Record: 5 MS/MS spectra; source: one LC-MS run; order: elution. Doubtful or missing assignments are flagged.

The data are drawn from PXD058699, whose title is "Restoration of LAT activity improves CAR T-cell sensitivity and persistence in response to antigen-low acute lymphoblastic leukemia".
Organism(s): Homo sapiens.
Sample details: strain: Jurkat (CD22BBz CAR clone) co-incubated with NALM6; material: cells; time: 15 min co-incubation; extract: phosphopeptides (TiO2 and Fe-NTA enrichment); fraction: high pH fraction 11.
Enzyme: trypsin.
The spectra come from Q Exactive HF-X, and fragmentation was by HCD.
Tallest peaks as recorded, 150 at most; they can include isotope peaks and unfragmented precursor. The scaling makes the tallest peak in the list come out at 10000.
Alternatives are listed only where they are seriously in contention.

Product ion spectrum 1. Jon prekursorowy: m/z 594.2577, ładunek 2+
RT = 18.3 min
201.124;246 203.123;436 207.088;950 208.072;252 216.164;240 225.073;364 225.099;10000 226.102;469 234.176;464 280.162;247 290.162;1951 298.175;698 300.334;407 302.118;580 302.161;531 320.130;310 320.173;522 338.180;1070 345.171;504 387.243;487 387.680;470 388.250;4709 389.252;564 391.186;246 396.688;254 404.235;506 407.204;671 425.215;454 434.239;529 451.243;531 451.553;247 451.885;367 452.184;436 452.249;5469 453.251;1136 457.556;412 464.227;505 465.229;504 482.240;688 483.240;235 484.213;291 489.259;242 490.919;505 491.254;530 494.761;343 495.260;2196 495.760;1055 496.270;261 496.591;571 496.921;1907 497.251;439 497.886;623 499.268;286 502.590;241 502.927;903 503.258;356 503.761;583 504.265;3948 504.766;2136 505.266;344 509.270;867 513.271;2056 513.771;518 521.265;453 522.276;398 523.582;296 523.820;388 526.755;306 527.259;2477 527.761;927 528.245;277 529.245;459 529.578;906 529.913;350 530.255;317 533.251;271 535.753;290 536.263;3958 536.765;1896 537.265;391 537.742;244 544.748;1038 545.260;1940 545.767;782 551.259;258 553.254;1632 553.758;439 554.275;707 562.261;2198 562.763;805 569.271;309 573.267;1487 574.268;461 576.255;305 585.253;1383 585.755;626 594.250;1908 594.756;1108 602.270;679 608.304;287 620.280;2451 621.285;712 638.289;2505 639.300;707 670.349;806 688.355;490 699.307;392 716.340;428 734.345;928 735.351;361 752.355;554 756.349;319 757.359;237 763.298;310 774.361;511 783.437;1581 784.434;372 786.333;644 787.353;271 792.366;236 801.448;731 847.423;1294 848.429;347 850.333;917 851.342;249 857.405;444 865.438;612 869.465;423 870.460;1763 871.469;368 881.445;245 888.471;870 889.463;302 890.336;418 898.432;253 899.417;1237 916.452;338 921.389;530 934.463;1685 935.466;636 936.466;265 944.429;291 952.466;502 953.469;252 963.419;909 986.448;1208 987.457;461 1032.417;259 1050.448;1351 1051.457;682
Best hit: HSLSGSS[Phospho]PGM[Oxidation]K[Label:2H(4)]
Est. probability: 0.98
Calculated mass: 1186.4991 Da; Intensity explained: 41%; Backbone bonds with an ion: 8 of 10; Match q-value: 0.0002; Protein match: Serine/arginine repetitive matrix protein 2 (SRRM2, Q9UQ35); Protein's organism: Homo sapiens
Fragment matches: b2-H2O 207.088 | b2 225.099 | b2+i 226.102 | y2-CH4SO 234.176 | y2-H2O 280.162 | y2 298.175 | internal PGM[Oxidation] 302.118 | b3-H2O 320.173 | b3 338.180 | y4-CH4SO 388.250 | y4-CH4SO+i 389.252 | b9-H3PO4^2 396.688 | b4-H2O 407.204 | b4 425.215 | y4-H2O 434.239 | y4 452.249 | y4+i 453.251 | b5-H2O 464.227 | b5 482.240 | b5+i 483.240 | y5-H3PO4 521.265 | parent-H3PO4^2 545.260 | parent-H3PO4^2+i 545.767 | b6-H2O 551.259 | parent-CH4SO^2 562.261 | parent-CH4SO^2+i 562.763 | b6 569.271 | parent-H2O^2 585.253 | parent-H2O^2+i 585.755 | y6-H3PO4 608.304 | b7-H3PO4 638.289 | y7-CH4SO 699.307 | y8-H3PO4 752.355 | y7 763.298 | y8-CH4SO 786.333 | b9-H3PO4 792.366 | y8 850.333 | y8+i 851.342 | y9-H3PO4 865.438 | b9 890.336 | y9-CH4SO 899.417 | y10-H3PO4 952.466 | y10-H3PO4+i 953.469 | y9 963.419 | y10-CH4SO 986.448 | y10-CH4SO+i 987.457 | y10 1050.448 | y10+i 1051.457

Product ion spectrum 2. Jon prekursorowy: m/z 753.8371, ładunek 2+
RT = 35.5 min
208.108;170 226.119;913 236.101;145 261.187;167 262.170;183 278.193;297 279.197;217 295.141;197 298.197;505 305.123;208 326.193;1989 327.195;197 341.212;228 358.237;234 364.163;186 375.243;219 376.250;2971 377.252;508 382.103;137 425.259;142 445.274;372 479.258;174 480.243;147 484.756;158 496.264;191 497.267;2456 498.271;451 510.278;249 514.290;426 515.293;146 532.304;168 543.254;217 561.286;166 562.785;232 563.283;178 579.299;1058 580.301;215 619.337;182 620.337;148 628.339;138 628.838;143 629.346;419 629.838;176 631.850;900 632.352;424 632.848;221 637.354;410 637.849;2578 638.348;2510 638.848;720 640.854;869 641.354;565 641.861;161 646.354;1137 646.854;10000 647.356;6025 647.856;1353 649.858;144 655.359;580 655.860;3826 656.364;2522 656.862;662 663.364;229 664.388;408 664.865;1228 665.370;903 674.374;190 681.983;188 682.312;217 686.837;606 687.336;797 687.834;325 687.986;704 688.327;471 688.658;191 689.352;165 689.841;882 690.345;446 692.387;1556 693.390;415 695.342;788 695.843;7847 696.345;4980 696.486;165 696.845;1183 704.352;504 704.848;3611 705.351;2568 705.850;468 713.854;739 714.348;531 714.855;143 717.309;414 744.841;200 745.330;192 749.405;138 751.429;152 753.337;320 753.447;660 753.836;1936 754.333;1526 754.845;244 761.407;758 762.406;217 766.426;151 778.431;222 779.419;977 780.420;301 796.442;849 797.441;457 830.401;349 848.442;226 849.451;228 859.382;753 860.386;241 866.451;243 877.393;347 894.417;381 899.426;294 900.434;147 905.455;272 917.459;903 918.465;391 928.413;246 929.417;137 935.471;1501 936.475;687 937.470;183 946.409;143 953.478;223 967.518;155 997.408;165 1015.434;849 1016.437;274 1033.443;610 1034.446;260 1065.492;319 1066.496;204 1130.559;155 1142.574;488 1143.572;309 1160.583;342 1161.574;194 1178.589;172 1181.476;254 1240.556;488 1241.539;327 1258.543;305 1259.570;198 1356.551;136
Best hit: R[Label:13C(6)]YPSS[Phospho]ISSS[Phospho]PQK[Label:2H(4)]
Est. probability: 0.95
Calculated mass: 1505.6562 Da; Intensity explained: 25%; Backbone bonds with an ion: 8 of 11; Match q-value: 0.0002; Protein match: Ubiquitin-associated protein 2-like (UBAP2L, Q14157); Protein's organism: Homo sapiens
Fragment matches: y2-H2O 261.187 | y2-NH3 262.170 | a2 298.197 | b2 326.193 | b2+i 327.195 | y3-H2O 358.237 | y3 376.250 | y3+i 377.252 | y4-H3PO4 445.274 | b4 510.278 | y5-H3PO4 532.304 | y4 543.254 | b5-H3PO4 579.299 | b5-H3PO4+i 580.301 | y6-H3PO4 619.337 | y6-H3PO4+i 620.337 | b6-H3PO4 692.387 | b6-H3PO4+i 693.390 | parent-H3PO4^2 704.848 | parent-H3PO4^2+i 705.351 | parent-H3PO4^2+2i 705.850 | y6 717.309 | parent-H2O^2 744.841 | parent-NH3^2 745.330 | parent^2 753.836 | parent^2+i 754.333 | b7-H3PO4 779.419 | b7-H3PO4+i 780.420 | y7 830.401 | b7-H2O 859.382 | b7-H2O+i 860.386 | b8-H3PO4 866.451 | b7 877.393 | y8-H3PO4 899.426 | y8-H3PO4+i 900.434 | b8-H2O 946.409 | y8 997.408 | b9-H3PO4 1033.443 | b9-H3PO4+i 1034.446 | y10 1181.476 | b11-H3PO4 1258.543 | b11 1356.551

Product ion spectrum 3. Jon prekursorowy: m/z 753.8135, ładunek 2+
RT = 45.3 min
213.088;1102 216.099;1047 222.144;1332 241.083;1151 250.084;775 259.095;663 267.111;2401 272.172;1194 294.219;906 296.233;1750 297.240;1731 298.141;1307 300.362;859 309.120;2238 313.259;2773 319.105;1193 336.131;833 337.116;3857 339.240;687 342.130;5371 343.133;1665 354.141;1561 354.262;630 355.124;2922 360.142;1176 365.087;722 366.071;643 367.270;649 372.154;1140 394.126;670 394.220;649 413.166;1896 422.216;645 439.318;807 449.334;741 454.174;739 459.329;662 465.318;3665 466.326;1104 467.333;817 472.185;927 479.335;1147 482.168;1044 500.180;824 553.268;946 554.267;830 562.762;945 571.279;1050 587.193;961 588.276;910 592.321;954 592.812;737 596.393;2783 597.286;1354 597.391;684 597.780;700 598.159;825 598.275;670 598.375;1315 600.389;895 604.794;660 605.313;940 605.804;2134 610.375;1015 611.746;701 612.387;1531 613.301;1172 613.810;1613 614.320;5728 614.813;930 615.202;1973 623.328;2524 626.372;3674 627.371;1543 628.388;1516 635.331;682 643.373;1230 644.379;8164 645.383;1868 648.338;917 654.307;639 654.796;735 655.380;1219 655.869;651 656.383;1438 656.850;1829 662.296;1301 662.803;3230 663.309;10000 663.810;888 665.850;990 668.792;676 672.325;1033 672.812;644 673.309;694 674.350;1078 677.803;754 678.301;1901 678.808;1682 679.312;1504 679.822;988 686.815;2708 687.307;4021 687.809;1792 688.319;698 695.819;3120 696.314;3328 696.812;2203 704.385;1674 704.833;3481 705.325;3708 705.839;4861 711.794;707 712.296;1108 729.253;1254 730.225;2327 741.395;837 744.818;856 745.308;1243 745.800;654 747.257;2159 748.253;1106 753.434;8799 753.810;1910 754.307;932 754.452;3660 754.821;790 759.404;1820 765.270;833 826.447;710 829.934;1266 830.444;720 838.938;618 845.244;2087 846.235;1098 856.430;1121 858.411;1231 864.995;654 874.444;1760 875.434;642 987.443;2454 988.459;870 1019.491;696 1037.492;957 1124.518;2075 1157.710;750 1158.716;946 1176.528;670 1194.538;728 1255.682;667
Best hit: QSS[Phospho]SYDDPWKIT
Est. probability: 0.75
Other contenders: QS[Phospho]SSYDDPWKIT 0.15; QSSS[Phospho]YDDPWKIT 0.05
Protein match: RalBP1-associated Eps domain-containing protein 1 (REPS1, Q96D71); Protein's organism: Homo sapiens
Fragment matches, taking the likeliest candidate: b2 216.099 | b3-H2O 365.087 | b3-NH3 366.071 | b4-H3PO4 372.154 | y9^2 562.762 | y10-H3PO4^2 597.286 | y5-H2O 626.372 | y5-H2O+i 627.371 | y5 644.379 | y5+i 645.383 | parent-H3PO4^2 704.833 | y6-H2O 741.395 | parent-H2O^2 744.818 | parent-NH3^2 745.308 | parent^2 753.810 | parent^2+i 754.307 | y6 759.404 | b7-H3PO4 765.270 | b7-H2O 845.244 | b7-NH3 846.235 | y7-H2O 856.430 | y7 874.444 | y8-H2O 1019.491 | y8 1037.492 | y9 1124.518

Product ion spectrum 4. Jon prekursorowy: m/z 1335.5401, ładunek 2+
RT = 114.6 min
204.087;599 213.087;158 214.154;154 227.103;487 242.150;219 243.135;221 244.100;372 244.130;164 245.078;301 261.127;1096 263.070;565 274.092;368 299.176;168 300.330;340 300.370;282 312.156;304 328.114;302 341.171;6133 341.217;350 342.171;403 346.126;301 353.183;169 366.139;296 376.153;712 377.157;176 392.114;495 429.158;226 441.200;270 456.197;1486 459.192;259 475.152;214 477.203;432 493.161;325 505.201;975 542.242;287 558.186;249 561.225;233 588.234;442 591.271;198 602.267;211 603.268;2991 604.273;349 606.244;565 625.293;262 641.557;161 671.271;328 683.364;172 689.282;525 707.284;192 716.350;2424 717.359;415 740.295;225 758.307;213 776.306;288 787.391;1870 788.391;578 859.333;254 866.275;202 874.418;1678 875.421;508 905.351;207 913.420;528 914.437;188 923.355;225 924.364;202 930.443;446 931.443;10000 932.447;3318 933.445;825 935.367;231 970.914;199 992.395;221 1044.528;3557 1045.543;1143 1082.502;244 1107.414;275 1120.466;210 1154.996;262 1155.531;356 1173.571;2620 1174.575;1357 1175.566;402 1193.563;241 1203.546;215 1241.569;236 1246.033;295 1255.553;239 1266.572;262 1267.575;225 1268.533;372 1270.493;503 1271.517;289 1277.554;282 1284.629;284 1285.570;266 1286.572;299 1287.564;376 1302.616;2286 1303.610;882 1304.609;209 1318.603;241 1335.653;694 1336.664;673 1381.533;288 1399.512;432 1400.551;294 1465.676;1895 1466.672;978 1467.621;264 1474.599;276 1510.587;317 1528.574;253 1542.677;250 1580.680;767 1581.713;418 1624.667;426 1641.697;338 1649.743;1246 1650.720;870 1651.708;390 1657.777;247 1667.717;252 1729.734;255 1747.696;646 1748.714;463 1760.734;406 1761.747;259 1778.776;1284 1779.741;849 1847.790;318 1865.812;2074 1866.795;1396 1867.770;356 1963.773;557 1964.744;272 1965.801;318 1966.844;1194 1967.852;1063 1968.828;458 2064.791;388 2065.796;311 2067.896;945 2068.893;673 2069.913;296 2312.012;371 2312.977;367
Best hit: LM[Oxidation]DETTSES[Phospho]DYEEIGSALFDC[Carbamidomethyl]R[Label:13C(6)]
Est. probability: 0.98
Calculated mass: 2669.0493 Da; Intensity explained: 72%; Backbone bonds with an ion: 18 of 21; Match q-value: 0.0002; Protein match: PHD finger protein 11 (PHF11, Q9UIL8); Protein's organism: Homo sapiens
Fragment matches: internal EI 243.135 | internal DE 245.078 | b2 261.127 | internal M[Oxidation]D 263.070 | b3-CH4SO 312.156 | internal DET-H2O 328.114 | y2 341.171 | y2+i 342.171 | internal DET 346.126 | b3 376.153 | b3+i 377.157 | internal M[Oxidation]DE 392.114 | b4-CH4SO 441.200 | y3 456.197 | a4 477.203 | internal M[Oxidation]DET 493.161 | b4 505.201 | b5-H2O 588.234 | y4 603.268 | y4+i 604.273 | b5 606.244 | b6-H2O 689.282 | b6 707.284 | y5 716.350 | y5+i 717.359 | b7-H2O 776.306 | y6 787.391 | y6+i 788.391 | y7 874.418 | y7+i 875.421 | b8-H2O 905.351 | y8-H2O 913.420 | b8 923.355 | b8+i 924.364 | y8 931.443 | y8+i 932.447 | y8+2i 933.445 | b9-H3PO4 992.395 | y9 1044.528 | b10-H3PO4 1107.414 | y10 1173.571 | y10+i 1174.575 | b11-H3PO4 1270.493 | y11-NH3 1285.570 | y11-NH3+i 1286.572 | y11-NH3+2i 1287.564 | y11 1302.616 | y11+i 1303.610 | y11+2i 1304.609 | b12-H3PO4 1399.512 | y12 1465.676 | y12+i 1466.672 | b13-H3PO4 1528.574 | y13 1580.680 | y14-H3PO4 1649.743 | y14 1747.696 | y15-H3PO4 1778.776 | y16-H3PO4 1865.812 | y16 1963.773 | y17-H3PO4 1966.844 | y17-H3PO4+i 1967.852 | y18-H3PO4 2067.896 | y18-H3PO4+i 2068.893 | y18-H3PO4+2i 2069.913

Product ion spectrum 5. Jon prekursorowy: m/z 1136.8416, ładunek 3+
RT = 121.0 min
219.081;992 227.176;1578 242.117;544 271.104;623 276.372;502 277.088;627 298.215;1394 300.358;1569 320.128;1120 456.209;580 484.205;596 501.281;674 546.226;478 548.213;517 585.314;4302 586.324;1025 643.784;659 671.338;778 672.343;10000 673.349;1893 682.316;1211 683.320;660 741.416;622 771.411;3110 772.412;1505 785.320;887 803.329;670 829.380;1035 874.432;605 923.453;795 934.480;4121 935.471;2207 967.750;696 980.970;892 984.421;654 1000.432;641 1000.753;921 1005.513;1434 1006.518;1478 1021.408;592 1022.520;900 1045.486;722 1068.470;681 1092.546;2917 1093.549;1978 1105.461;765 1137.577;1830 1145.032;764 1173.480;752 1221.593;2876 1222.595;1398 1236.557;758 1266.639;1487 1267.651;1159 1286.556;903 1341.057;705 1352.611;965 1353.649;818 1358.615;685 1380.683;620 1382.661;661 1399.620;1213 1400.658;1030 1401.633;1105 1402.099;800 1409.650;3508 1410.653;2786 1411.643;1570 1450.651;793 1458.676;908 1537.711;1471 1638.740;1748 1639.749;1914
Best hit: AM[Oxidation]TPEQEETAS[Phospho]LLSSVTQGMESAYVSPSGYR[Label:13C(6)]
Est. probability: 0.55
Other contenders: AM[Oxidation]TPEQEET[Phospho]ASLLSSVTQGMESAYVSPSGYR[Label:13C(6)] 0.30; AM[Oxidation]TPEQEETASLLS[Phospho]SVTQGMESAYVSPSGYR[Label:13C(6)] 0.10; AM[Oxidation]TPEQEETASLLSS[Phospho]VTQGMESAYVSPSGYR[Label:13C(6)] 0.05
Protein match: Rab GTPase-binding effector protein 1 (RABEP1, Q15276); Protein's organism: Homo sapiens
Fragment matches, taking the likeliest candidate: b2 219.081 | internal LL 227.176 | internal PSG 242.117 | b3 320.128 | internal TPEQ 456.209 | internal PEQE 484.205 | b5 546.226 | y5 585.314 | y6 672.343 | y6+i 673.349 | y7 771.411 | y7+i 772.412 | b7-H2O 785.320 | b7 803.329 | y8 934.480 | y9 1005.513 | y9+i 1006.518 | y10 1092.546 | y10+i 1093.549 | b11-H3PO4 1173.480 | y11 1221.593 | y11+i 1222.595 | b12-H3PO4 1286.556 | y13 1409.650 | y13+i 1410.653 | y14 1537.711 | y15 1638.740 | y15+i 1639.749